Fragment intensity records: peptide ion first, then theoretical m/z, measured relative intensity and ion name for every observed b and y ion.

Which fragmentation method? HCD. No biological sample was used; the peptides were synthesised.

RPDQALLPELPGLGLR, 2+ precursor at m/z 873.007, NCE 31
175.119 31 y1
254.161 34 b2
369.188 100 b3
725.467 22 y7
794.452 27 b7
951.562 26 y9
1020.547 39 b9
1133.631 28 b10
1376.826 65 y13
1491.853 30 y14

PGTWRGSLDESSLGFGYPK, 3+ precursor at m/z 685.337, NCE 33
147.113 51 y1
155.081 19 b2
244.166 100 y2
407.229 5 y3
464.250 7 y4
485.741 35 b9 2+
550.262 27 b10 2+
593.778 7 b11 2+
598.310 5 b5
600.283 24 y11 2+
611.319 6 y5
637.294 5 b12 2+
668.340 62 y6
781.424 25 y7
855.447 8 b8
868.456 25 y8
955.488 20 y9
970.474 35 b9
978.976 28 y18 2+
1084.531 7 y10
1099.517 12 b10
1199.558 6 y11

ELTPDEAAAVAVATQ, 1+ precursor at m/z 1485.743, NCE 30
147.076 6 y1
248.124 16 y2
319.161 9 y3
344.182 6 b3
418.230 8 y4
489.267 5 y5
685.304 16 b6
756.341 26 b7
827.378 59 b8
898.415 100 b9
997.484 76 b10
1068.521 60 b11
1167.589 13 b12

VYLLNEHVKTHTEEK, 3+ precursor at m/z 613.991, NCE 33
147.113 16 y1
263.139 45 b2
276.155 11 y2
376.223 6 b3
405.198 4 y3
506.246 9 y4
554.791 14 y9 2+
619.312 7 y10 2+
643.305 9 y5
676.334 32 y11 2+
732.876 60 y12 2+
744.352 14 y6
789.418 100 y13 2+
869.452 4 b7
870.949 40 y14 2+
872.447 22 y7
971.516 10 y8
1108.575 11 y9
1237.617 2 y10
1351.660 3 y11

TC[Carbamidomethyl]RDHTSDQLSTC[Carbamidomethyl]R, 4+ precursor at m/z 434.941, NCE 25
175.119 2 y1
209.597 1 b3 2+
218.602 2 y3 2+
262.086 1 b2
262.118 3 y4 2+
318.660 1 y5 2+
325.131 1 b8 3+
335.150 7 y2
335.640 2 b5 2+
367.817 2 b9 3+
386.164 3 b6 2+
418.187 1 b3
429.680 2 b7 2+
434.523 4 b11 3+
436.197 30 y3
487.193 52 b8 2+
523.229 61 y4
533.214 4 b4
551.223 100 b9 2+
607.765 10 b10 2+
636.313 4 y5
651.281 1 b11 2+
670.273 2 b5
771.320 1 b6
973.379 3 b8
1101.438 1 b9

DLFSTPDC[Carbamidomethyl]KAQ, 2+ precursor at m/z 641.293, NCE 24
147.076 12 y1
218.114 4 y2
229.118 36 b2
346.208 3 y3
359.663 6 y6 2+
376.187 33 b3
410.187 6 y7 2+
453.703 1 y8 2+
463.219 9 b4
506.239 5 y4
527.237 18 y9 2+
532.740 1 b9 2+
564.266 5 b5
568.258 2 b10 2+
621.266 3 y5
661.319 1 b6
718.319 100 y6
819.367 19 y7
906.399 29 y8
936.377 1 b8
1053.467 8 y9
1064.472 1 b9
1135.509 7 b10

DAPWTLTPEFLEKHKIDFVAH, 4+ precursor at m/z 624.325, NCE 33
156.077 100 y1
187.071 15 b2
227.114 30 y2
277.157 2 y7 3+
326.182 6 y3
351.184 1 y6 2+
365.542 1 y9 3+
415.232 5 y7 2+
446.251 4 y11 3+
470.203 1 b4
473.251 14 y4
483.761 13 y8 2+
495.273 12 y12 3+
538.288 2 y13 3+
547.809 9 y9 2+
570.638 54 y14 3+
588.278 13 y5
604.321 18 y15 3+
612.330 13 y10 2+
642.016 1 y16 3+
668.872 16 y11 2+
674.683 1 b17 3+
675.698 6 y17 3+
701.362 11 y6
737.725 2 y18 3+
742.406 31 y12 2+
770.076 3 y19 3+
806.928 10 y13 2+
829.457 7 y7
855.454 41 y14 2+
897.465 2 b15 2+
905.978 16 y15 2+
962.520 8 y16 2+
966.516 7 y8
1013.044 7 y17 2+
1094.611 2 y9
1223.653 1 y10

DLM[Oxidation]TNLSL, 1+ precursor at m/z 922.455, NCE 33
132.102 1 y1
219.134 8 y2
229.118 29 b2
332.218 5 y3
376.154 100 b3
446.261 1 y4
477.201 26 b4
547.309 2 y5
591.244 28 b5
704.328 51 b6
791.360 4 b7

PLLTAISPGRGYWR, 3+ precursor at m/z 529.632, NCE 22
175.119 2 y1
211.144 44 b2
324.228 13 b3
425.276 3 b4
489.749 6 y8 2+
496.313 3 b5
546.291 14 y9 2+
581.809 18 y10 2+
632.333 56 y11 2+
688.875 100 y12 2+
737.384 4 y5
745.417 22 y13 2+

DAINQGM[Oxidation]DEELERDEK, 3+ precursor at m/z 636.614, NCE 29
147.113 4 y1
187.071 21 b2
276.155 18 y2
300.155 10 b3
391.182 1 y3
395.209 1 y6 2+
414.198 2 b4
459.730 1 y7 2+
524.251 4 y8 2+
542.257 2 b5
547.283 4 y4
581.765 4 y9 2+
655.282 4 y10 2+
676.326 4 y5
683.793 42 y11 2+
747.822 18 y12 2+
789.410 5 y6
804.844 100 y13 2+
861.386 22 y14 2+
918.453 4 y7
1047.495 7 y8
1162.522 6 y9
1309.558 1 y10
1366.579 5 y11

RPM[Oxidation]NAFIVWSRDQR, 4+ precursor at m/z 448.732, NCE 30
175.119 14 y1
201.102 4 b3 2+
254.161 21 b2
258.123 7 b4 2+
287.656 1 y4 2+
293.642 13 b5 2+
303.178 100 y2
331.172 3 y5 2+
367.176 2 b6 2+
401.197 10 b3
424.212 32 y6 2+
473.252 2 b8 2+
473.746 66 y7 2+
515.240 60 b4
530.288 70 y8 2+
574.306 3 y4
586.277 38 b5
603.823 49 y9 2+
639.341 3 y10 2+
733.345 20 b6
846.429 3 b7
847.417 3 y6
946.485 1 y7